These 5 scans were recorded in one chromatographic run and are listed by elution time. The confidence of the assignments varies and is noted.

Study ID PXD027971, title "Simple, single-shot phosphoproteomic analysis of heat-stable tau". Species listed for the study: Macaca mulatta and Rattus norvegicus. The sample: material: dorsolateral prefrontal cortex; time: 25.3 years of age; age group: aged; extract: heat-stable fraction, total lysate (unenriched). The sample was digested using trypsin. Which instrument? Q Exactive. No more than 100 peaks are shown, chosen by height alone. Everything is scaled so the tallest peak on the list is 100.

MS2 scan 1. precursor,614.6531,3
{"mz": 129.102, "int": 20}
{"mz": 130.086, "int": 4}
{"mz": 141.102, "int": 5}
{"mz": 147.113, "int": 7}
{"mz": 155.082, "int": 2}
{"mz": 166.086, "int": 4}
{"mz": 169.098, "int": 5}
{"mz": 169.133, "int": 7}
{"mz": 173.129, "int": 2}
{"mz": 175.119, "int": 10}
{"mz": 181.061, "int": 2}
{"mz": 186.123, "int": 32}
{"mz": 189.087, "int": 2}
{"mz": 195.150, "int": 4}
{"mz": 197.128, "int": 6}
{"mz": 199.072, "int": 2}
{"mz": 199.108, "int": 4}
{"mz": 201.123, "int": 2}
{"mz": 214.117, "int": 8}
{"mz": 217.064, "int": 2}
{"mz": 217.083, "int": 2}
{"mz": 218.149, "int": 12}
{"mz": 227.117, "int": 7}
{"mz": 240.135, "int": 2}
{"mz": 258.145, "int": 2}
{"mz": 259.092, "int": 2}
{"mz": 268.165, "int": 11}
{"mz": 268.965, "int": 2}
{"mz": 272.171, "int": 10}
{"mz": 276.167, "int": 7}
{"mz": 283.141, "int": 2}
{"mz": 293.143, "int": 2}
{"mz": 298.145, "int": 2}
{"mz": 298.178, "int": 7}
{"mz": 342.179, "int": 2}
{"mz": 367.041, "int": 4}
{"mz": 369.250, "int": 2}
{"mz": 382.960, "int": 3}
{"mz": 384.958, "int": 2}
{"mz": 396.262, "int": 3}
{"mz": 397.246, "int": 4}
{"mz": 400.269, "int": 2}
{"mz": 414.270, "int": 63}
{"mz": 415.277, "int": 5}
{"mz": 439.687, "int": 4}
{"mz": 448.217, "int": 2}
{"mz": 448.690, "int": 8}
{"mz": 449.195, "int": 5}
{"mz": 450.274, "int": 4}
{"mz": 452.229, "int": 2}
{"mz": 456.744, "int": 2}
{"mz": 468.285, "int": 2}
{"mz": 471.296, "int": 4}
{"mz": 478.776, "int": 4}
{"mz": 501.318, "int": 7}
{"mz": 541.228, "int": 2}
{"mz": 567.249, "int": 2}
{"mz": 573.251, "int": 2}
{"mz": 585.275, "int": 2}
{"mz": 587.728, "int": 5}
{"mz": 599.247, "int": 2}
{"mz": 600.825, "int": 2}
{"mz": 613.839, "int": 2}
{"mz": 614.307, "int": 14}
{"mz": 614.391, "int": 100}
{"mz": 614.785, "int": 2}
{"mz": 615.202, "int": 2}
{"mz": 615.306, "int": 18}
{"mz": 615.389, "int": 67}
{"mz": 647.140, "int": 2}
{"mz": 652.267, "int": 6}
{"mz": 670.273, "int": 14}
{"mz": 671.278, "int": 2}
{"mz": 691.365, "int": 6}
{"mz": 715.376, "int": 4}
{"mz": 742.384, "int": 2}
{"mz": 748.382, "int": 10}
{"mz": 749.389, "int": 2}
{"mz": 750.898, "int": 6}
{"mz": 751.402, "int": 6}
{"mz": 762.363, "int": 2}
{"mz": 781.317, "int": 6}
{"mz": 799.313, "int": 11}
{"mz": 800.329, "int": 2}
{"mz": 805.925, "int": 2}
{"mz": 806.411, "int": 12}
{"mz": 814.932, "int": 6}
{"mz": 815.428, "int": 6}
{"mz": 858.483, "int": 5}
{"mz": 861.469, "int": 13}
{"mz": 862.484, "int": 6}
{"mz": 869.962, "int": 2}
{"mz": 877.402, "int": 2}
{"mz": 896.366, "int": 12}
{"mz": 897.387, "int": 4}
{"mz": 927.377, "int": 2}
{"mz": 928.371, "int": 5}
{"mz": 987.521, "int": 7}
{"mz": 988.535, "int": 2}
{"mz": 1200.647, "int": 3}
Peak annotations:
* 175.119 = y1 +R
* 272.171 = y2 +P
* 400.269 = y3 +K
* 858.483 = y7
* 987.521 = y8 +E
* 1200.647 = y10 +NV
* 600.825 = y10++
* 715.376 = y12++ +TQ
* 750.898 = y13++ +A
* 814.932 = y14++ +Q
* 214.117 = b2 +NV
* 342.179 = b3 +Q
* 742.384 = y13-NH3++
* 805.925 = y14-H2O++
* 806.411 = y14-NH3++
* 186.123 = a2
* 751.402 = y13++ iso1
* 815.428 = y14++ iso1
Shortlist:
1. NVQATQNVESDQKKPR [confident, 99%]
Elemental formula: C75H128N26O28; Error: -0.9 ppm; Share of listed intensity explained: 17%; Residues the ladder does not order: N1-V2, T5-Q6, N7-V8, S10-K13

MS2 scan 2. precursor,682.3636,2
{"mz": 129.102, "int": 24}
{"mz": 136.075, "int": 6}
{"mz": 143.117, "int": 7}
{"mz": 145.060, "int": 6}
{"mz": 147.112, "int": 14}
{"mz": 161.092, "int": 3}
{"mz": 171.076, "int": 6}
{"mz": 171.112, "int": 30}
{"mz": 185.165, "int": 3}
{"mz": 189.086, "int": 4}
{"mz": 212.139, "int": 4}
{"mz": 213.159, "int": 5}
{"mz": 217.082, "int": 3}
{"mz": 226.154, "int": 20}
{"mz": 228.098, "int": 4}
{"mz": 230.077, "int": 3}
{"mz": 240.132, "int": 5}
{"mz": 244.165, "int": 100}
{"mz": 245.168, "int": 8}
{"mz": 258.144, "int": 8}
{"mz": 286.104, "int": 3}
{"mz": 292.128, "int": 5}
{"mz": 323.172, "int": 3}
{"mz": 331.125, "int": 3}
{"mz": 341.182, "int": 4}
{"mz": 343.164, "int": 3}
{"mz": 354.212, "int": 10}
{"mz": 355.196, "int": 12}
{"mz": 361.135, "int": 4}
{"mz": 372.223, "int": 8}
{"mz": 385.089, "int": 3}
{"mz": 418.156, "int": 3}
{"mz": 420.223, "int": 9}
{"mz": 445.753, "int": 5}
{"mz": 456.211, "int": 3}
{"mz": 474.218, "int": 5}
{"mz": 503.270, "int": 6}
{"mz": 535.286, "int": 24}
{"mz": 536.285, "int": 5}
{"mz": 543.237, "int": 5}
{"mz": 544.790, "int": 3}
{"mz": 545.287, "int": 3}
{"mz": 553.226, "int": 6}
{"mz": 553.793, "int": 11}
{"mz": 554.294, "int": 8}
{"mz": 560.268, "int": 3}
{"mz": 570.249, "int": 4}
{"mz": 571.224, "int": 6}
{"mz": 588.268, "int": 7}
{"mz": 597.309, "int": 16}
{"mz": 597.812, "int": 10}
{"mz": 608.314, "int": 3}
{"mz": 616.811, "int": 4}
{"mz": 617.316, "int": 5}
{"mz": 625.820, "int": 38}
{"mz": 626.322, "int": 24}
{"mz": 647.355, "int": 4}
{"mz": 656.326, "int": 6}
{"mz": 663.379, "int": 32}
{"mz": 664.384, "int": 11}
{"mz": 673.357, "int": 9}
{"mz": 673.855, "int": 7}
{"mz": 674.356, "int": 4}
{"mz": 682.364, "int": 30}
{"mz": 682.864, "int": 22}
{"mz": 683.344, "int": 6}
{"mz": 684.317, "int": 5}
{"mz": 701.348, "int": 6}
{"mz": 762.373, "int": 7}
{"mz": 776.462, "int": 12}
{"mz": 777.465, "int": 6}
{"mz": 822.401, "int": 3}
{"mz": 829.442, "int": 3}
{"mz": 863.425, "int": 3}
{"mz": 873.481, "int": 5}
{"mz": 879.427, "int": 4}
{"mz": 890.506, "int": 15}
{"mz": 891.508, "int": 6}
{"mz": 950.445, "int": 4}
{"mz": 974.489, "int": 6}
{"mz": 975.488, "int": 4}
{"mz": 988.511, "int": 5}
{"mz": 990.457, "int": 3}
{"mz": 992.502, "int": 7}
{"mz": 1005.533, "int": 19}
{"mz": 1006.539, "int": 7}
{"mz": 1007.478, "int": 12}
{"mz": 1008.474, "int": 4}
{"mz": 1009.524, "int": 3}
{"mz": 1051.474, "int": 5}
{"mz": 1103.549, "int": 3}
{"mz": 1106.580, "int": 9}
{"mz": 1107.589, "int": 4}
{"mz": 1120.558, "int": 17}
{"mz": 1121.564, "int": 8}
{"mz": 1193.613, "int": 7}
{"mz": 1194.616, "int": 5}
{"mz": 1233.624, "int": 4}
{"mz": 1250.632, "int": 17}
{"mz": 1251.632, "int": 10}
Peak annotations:
* 147.112 = y1 +K
* 244.165 = y2 +P
* 372.223 = y3 +Q
* 535.286 = y4 +Y
* 663.379 = y5 +K
* 776.462 = y6 +I
* 890.506 = y7 +N
* 445.753 = y7++
* 1005.533 = y8 +D
* 503.270 = y8++
* 1106.580 = y9 +T
* 553.793 = y9++
* 1193.613 = y10 +S
* 597.309 = y10++
* 1250.632 = y11 +G
* 625.820 = y11++
* 171.112 = b2 +IG
* 258.144 = b3 +S
* 474.218 = b5 +TD
* 701.348 = b7 +NI
* 829.442 = b8 +K
* 992.502 = b9 +Y
* 1120.558 = b10 +Q
* 129.102 = y1-H2O
* 226.154 = y2-H2O
* 354.212 = y3-H2O
* 355.196 = y3-NH3
* 873.481 = y7-NH3
* 988.511 = y8-NH3
* 544.790 = y9-H2O++
* 616.811 = y11-H2O++
* 240.132 = b3-H2O
* 341.182 = b4-H2O
* 456.211 = b5-H2O
* 570.249 = b6-H2O
* 684.317 = b7-NH3
* 974.489 = b9-H2O
* 143.117 = a2
* 673.357 = precursor-H2O++
* 682.364 = precursor++
* 145.060 = internal GS
* 161.092 = internal ST-CO
* 171.076 = internal ST-H2O
* 189.086 = internal ST
* 217.082 = internal TD
* 230.077 = internal DN
* 292.128 = internal YQ
* 331.125 = internal TDN
* 361.135 = internal GSTD
* 418.156 = internal STDN
* 420.223 = internal KYQ
* 136.075 = imm Y
* 245.168 = y2 iso1
* 536.285 = y4 iso1
* 545.287 = y9-H2O++ iso1
* 554.294 = y9++ iso1
* 597.812 = y10++ iso1
* 617.316 = y11-H2O++ iso1
* 626.322 = y11++ iso1
* 664.384 = y5 iso1
* 673.855 = precursor-H2O++ iso1
* 674.356 = precursor-H2O++ iso2
* 682.864 = precursor++ iso1
* 777.465 = y6 iso1
* 891.508 = y7 iso1
* 975.488 = b9-H2O iso1
* 1006.539 = y8 iso1
* 1107.589 = y9 iso1
* 1121.564 = b10 iso1
* 1194.616 = y10 iso1
* 1251.632 = y11 iso1
Shortlist:
1. IGSTDNIKYQPK [confident, 99%]
Elemental formula: C60H98N16O20; Error: -1.2 ppm; Share of listed intensity explained: 86%; Residues the ladder does not order: none

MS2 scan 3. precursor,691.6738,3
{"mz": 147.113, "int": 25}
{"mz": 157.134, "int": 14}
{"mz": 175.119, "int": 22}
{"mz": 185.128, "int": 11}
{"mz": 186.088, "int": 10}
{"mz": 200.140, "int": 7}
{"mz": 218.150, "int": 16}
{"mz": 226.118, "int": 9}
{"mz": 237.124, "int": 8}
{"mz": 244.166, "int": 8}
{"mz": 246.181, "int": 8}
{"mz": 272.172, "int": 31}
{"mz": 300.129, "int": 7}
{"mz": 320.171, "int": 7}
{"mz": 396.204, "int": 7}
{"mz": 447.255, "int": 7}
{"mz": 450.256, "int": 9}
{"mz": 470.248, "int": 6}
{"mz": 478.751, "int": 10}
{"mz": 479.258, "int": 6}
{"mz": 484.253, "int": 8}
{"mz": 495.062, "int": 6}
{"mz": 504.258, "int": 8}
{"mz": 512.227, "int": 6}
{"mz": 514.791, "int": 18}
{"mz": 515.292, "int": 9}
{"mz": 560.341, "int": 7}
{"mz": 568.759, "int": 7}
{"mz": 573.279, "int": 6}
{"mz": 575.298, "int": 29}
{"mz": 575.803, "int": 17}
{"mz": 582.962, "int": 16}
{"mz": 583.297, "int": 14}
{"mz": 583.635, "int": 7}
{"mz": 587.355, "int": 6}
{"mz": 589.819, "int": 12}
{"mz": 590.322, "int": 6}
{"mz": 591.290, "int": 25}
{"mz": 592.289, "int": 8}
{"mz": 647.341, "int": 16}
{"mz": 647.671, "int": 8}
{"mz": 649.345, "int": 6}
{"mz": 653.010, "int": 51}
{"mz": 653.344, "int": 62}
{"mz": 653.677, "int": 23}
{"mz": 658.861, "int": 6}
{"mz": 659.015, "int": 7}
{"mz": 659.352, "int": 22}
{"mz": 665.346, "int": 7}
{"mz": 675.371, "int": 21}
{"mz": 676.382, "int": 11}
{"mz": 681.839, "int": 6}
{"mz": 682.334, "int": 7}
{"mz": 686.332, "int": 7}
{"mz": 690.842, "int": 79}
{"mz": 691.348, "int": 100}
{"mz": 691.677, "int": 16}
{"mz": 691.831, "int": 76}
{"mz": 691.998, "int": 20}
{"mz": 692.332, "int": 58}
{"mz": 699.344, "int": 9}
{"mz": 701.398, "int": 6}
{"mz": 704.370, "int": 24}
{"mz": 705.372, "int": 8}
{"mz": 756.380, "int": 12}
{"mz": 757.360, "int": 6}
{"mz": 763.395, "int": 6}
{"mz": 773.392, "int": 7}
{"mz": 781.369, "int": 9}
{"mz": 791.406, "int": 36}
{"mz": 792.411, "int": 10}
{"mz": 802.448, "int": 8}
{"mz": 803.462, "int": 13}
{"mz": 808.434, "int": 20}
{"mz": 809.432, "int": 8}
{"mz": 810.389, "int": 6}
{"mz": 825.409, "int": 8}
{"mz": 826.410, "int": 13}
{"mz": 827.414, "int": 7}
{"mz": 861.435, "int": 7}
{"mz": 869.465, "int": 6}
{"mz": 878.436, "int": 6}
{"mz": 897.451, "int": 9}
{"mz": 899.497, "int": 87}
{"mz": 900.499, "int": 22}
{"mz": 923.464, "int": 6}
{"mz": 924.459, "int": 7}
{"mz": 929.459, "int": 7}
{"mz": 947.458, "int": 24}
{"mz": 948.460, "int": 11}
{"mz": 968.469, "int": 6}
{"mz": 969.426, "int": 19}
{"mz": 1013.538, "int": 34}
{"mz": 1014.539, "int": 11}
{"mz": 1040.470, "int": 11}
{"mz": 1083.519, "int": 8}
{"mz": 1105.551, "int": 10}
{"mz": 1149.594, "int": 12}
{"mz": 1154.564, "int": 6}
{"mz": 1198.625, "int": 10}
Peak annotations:
* 147.113 = y1 +K
* 218.150 = y2 +A
* 447.255 = y4 +TQ
* 560.341 = y5 +L
* 675.371 = y6 +D
* 803.462 = y7 +K
* 514.791 = y9++ +PQ
* 320.171 = b2 +RY
* 504.258 = b4 +PS
* 591.290 = b5 +S
* 704.370 = b6 +I
* 791.406 = b7 +S
* 396.204 = b7++
* 878.436 = b8 +S
* 200.140 = y2-H2O
* 573.279 = b5-H2O
* 773.392 = b7-H2O
* 947.458 = b9-H3PO4
* 676.382 = a6
* 659.015 = precursor-H3PO4+++
* 691.677 = precursor+++
* 515.292 = y9++ iso1
* 592.289 = b5 iso1
* 705.372 = b6 iso1
* 792.411 = b7 iso1
* 948.460 = b9-H3PO4 iso1
Shortlist:
1. RYPSSISSS[Phospho]PQKDLTQAK [probable, 95%]
Elemental formula: C85H142N25O33P; Error: +2.7 ppm; Share of listed intensity explained: 22%; Residues the ladder does not order: R1-Y2, P3-S4, P10-Q11, T15-Q16

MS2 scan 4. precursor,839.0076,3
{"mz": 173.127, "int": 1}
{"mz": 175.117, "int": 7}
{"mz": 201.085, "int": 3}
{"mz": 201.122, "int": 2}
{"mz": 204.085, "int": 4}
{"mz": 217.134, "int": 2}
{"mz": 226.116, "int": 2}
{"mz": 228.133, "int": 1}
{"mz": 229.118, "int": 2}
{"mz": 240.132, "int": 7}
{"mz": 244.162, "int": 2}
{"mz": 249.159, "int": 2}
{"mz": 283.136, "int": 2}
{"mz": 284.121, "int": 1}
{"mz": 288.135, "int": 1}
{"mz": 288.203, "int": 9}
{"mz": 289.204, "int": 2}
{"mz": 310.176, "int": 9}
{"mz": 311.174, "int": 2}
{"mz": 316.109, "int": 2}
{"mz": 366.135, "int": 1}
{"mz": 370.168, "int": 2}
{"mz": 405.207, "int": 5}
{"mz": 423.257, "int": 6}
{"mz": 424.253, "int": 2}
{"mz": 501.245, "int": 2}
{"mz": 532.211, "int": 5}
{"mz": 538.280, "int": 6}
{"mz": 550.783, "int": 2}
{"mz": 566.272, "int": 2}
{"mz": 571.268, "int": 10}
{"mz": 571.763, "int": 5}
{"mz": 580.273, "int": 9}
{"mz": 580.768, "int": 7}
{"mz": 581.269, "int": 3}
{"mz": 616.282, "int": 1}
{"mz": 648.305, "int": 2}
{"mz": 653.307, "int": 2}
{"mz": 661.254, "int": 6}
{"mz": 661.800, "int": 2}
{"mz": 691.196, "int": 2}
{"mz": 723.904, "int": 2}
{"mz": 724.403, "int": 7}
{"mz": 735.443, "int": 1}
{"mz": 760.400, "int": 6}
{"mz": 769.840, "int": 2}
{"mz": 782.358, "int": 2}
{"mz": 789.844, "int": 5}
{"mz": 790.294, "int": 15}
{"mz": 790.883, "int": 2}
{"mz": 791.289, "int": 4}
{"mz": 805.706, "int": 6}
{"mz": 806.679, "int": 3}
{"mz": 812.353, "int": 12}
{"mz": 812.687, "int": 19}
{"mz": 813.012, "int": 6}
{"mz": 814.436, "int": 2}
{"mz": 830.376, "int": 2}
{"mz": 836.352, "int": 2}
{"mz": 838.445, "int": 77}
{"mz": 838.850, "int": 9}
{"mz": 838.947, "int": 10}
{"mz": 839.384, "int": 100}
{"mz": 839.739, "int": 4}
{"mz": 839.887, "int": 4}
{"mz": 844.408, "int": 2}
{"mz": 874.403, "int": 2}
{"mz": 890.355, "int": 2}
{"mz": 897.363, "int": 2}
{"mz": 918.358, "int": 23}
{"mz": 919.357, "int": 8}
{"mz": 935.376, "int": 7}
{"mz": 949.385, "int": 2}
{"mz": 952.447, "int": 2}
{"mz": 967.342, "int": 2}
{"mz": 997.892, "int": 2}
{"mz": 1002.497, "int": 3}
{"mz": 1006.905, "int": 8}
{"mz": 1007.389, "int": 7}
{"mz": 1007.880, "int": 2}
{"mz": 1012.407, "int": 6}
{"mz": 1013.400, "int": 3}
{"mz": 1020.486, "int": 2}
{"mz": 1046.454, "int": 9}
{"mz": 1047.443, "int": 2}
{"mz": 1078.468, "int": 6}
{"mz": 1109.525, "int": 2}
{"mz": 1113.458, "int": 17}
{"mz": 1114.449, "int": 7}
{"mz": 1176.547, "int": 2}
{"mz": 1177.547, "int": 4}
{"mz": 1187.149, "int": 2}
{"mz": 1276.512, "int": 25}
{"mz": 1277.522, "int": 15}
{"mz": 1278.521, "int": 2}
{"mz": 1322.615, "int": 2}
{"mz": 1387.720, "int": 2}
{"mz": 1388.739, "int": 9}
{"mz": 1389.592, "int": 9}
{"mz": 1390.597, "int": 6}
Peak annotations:
* 310.176 = y2 +YK
* 423.257 = y3 +I
* 538.280 = y4 +D
* 653.307 = y5 +D
* 782.358 = y6 +E
* 897.363 = y7 +D
* 1012.407 = y8 +D
* 1113.458 = y9 +T
* 532.211 = b4
* 661.254 = b5 +E
* 790.294 = b6 +E
* 918.358 = b7 +Q
* 1046.454 = b8 +K
* 580.273 = b9++ +L
* 571.268 = b9-H2O++
* 571.763 = b9-NH3++
* 919.357 = b7 iso1
Shortlist:
1. ERMDEEQKLY[Phospho]TDDEDDIYK [likely, 65%]
2. ERMDEEQKLYT[Phospho]DDEDDIYK [unlikely, 25%]
Same sequence; the site is what is uncertain.

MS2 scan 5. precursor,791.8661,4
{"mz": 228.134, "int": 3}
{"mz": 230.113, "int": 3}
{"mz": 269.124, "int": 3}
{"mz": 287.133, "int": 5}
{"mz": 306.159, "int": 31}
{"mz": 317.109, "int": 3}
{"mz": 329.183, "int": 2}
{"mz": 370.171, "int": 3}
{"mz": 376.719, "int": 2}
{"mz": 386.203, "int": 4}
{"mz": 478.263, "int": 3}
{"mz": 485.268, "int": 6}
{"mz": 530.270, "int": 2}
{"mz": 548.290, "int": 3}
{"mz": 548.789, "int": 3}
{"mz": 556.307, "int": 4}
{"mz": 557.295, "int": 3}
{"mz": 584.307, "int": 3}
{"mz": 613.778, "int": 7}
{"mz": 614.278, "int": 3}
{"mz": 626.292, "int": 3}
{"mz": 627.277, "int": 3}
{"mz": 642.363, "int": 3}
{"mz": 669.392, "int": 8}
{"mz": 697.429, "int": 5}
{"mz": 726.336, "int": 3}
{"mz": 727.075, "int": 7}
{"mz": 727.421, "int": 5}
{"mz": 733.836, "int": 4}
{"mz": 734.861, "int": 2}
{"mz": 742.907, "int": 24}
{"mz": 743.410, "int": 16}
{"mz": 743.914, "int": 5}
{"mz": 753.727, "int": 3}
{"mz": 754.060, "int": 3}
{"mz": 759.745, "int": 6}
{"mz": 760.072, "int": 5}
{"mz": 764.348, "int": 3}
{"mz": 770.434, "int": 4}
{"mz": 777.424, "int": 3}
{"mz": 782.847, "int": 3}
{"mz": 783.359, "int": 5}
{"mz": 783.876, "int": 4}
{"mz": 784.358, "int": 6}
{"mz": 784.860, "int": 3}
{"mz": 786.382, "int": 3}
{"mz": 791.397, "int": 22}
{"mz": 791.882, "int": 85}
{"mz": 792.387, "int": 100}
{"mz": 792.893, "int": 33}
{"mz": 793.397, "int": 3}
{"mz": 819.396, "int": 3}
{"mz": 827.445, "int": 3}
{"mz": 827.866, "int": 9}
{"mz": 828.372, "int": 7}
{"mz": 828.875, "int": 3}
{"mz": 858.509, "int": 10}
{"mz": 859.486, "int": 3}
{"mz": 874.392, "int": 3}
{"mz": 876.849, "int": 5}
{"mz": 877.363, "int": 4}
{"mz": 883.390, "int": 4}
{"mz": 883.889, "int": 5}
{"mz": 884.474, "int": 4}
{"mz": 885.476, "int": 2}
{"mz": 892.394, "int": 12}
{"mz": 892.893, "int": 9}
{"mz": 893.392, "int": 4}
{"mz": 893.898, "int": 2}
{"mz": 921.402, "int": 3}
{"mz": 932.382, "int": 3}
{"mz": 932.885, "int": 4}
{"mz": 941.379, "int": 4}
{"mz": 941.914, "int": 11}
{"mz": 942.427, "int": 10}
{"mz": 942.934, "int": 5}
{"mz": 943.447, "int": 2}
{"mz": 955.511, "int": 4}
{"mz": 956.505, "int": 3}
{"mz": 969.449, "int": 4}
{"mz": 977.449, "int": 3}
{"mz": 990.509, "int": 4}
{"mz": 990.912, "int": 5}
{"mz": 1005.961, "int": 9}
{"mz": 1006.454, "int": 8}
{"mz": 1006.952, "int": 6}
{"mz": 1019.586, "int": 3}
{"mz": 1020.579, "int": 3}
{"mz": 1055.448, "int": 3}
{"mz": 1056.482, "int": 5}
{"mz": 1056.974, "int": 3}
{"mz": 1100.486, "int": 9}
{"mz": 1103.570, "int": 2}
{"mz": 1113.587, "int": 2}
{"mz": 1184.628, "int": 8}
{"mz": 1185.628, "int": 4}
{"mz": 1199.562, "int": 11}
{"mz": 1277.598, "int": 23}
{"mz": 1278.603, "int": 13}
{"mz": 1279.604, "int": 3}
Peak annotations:
* 627.277 = y5
* 726.336 = y6 +V
* 876.849 = y16++
* 941.379 = y17++ +E
* 990.912 = y18++ +V
* 329.183 = b3 +KAE
* 386.203 = b4 +G
* 485.268 = b5 +V
* 556.307 = b6 +A
* 669.392 = b7 +L
* 770.434 = b8 +T
* 884.474 = b9 +N
* 955.511 = b10 +A
* 478.263 = b10++
* 1113.587 = b12 +TG
* 557.295 = b12++
* 1184.628 = b13 +A
* 642.363 = b14++ +V
* 626.292 = y12-H3PO4++
* 733.836 = y14-H3PO4++
* 784.358 = y15-H3PO4++
* 827.866 = y16-H3PO4++
* 892.394 = y17-H3PO4++
* 932.382 = y17-H2O++
* 941.914 = y18-H3PO4++
* 977.449 = y19-H3PO4++
* 1005.961 = y20-H3PO4++
* 1056.482 = y21-H3PO4++
* 1199.562 = y24-H3PO4++
* 376.719 = b8-H2O++
* 548.290 = b12-H2O++
* 584.307 = b13-NH3++
* 228.134 = internal GVA
* 230.113 = internal ATG
* 269.124 = internal TNA-H2O
* 287.133 = internal TNA
* 548.789 = b12-H2O++ iso1
* 784.860 = y15-H3PO4++ iso1
* 828.372 = y16-H3PO4++ iso1
* 828.875 = y16-H3PO4++ iso2
* 885.476 = b9 iso1
* 892.893 = y17-H3PO4++ iso1
* 893.392 = y17-H3PO4++ iso2
* 893.898 = y17-H3PO4++ iso3
* 932.885 = y17-H2O++ iso1
* 1006.454 = y20-H3PO4++ iso1
* 1006.952 = y20-H3PO4++ iso2
* 1185.628 = b13 iso1
Shortlist:
1. KAEGVALTNATGAVESTSQAGDRGS[Phospho]VSSYDR [likely, 75%]
2. KAEGVALTNATGAVESTS[Phospho]QAGDRGSVSSYDR [unlikely, 15%]
Same sequence; the site is what is uncertain.